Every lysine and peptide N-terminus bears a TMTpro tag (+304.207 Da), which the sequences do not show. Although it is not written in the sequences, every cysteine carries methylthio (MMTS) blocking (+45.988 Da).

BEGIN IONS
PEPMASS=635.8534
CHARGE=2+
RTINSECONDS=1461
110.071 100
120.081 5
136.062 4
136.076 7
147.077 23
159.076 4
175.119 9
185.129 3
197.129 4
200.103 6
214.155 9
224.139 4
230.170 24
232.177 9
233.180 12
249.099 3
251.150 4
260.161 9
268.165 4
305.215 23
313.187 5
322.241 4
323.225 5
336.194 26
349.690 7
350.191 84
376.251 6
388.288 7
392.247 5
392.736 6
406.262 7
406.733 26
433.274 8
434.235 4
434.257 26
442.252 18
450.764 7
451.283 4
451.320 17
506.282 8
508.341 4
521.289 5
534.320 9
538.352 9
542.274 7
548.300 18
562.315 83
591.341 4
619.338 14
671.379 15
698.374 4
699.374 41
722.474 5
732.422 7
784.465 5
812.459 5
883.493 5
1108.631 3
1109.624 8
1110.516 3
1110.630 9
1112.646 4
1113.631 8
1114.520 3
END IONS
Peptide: EQHLAQLQ (firm, 99%)
Modified residues: only the fixed ones | Molecular formula: C49[13C]7H92N14[15N]2O17 | Monoisotopic mass: 1269.7002 Da | Precursor error: -6.2 ppm | Protein match: YLP motif-containing protein 1 (YLPM1, P49750) | Taxon: Homo sapiens | Measured neutral mass: 1269.692 Da
Assignments: 110.071 [imm(H)] | 562.315 [b2] | 699.374 [b3] | 406.733 [b4++] | 434.257 [b1] | 147.077 [y1] | 305.215 [whole tag] | 442.252 [b5++] | 671.379 [a3] | 260.161 [y2] | 534.320 [a2] | 506.282 [b6++] | 406.262 [a1] | 200.103 [internal AQ] | 812.459 [b4] | 313.187 [internal LAQ] | 883.493 [b5] | 784.465 [a4] | 251.150 [internal HL] | 185.129 [internal LA]

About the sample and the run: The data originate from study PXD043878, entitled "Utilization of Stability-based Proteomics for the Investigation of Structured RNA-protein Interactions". The specimen is from Homo sapiens. Experimental condition: strain: LNCaP; material: nuclear lysate. Proteins were cut into peptides with trypsin. Tandem mass spectra were obtained on Orbitrap Exploris 480 by means of HCD fragmentation.